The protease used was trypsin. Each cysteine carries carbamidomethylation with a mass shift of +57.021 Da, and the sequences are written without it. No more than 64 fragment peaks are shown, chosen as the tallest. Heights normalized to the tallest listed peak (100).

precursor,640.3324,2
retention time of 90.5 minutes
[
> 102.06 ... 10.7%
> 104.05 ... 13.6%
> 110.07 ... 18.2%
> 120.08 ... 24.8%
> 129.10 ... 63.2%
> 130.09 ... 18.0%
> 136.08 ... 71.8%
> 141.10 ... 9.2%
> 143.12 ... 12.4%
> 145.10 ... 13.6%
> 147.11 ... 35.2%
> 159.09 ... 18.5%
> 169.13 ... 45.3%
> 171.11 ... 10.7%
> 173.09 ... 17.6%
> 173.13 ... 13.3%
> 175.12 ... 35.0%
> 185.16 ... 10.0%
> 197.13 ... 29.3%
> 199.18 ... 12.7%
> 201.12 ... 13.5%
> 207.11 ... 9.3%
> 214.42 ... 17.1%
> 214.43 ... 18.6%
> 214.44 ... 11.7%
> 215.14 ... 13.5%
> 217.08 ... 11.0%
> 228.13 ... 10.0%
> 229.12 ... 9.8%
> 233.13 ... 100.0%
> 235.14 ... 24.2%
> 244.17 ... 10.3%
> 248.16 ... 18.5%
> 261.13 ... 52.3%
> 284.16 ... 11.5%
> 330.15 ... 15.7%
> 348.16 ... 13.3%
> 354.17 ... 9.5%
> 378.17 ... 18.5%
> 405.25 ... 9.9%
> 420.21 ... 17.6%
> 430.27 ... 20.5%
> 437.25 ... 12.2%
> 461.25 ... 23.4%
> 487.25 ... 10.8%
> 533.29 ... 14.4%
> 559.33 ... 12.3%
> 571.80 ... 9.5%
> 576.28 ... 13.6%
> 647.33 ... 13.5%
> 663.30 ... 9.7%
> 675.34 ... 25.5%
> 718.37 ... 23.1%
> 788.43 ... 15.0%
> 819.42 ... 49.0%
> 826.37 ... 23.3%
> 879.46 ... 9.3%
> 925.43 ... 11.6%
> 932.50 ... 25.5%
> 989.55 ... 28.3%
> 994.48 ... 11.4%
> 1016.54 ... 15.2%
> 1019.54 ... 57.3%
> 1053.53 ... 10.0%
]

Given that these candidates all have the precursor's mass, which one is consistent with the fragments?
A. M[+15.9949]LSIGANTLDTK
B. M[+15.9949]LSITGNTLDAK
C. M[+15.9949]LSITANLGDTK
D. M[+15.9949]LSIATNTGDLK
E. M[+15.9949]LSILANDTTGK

M[+15.9949]LSITANLGDTK, candidate C.

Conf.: 99%
Fragment ions: 147.11 y1, 248.16 y2, 420.21 y4, 533.29 y5, 647.33 y6, 718.37 y7, 819.42 y8, 932.50 y9, 1019.54 y10, 261.13 b2, 348.16 b3, 461.25 b4, 129.10 y1-H2O, 130.09 y1-NH3, 197.13 b2-CH4SO, 284.16 b3-CH4SO, 330.15 b3-H2O, 233.13 a2, 104.05 Imm-M